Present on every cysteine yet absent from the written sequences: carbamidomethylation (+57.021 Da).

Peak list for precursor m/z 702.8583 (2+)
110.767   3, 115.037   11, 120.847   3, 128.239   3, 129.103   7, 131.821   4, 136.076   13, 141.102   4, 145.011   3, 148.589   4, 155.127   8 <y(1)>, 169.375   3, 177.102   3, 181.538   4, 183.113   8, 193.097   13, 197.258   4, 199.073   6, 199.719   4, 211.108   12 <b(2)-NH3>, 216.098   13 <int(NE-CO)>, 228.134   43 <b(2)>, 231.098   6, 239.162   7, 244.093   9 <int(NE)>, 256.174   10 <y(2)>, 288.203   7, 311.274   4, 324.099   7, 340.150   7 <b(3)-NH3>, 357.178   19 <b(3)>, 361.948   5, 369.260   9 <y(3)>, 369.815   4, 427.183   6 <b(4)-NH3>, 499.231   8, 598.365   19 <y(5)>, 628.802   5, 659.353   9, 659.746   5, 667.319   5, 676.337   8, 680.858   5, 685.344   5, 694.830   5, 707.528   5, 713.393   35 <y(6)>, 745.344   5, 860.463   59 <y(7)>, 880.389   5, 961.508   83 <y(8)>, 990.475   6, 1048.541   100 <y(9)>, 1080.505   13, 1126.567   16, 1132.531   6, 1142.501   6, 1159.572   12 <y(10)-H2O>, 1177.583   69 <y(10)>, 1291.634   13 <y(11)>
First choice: LNESTFDTQITK[Label:13C(6)15N(2)] (0.99)
Calculated mass: 1403.7024 Da
Precursor error: -0.2 ppm
Share of listed intensity explained: 67%
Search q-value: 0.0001
Protein: DNA-dependent protein kinase catalytic subunit (PRKDC, P78527)
Order taken from the database: T8-Q9

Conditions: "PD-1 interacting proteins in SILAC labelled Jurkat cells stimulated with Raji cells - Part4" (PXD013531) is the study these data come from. This one is from Homo sapiens. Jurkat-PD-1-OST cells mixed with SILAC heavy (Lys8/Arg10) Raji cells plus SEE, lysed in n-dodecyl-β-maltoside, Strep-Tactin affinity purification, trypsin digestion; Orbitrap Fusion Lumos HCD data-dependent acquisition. Conditions of this sample: strain: Jurkat T cells with heavy-labelled Raji B cells; material: PD-1-OST affinity-purified complexes from cell lysate; extract: Strep-Tactin affinity purification. Cleaved with trypsin. What were the spectra measured on? Orbitrap Fusion Lumos. Where isotope peaks gave a fragment's charge, it was converted to its singly charged m/z.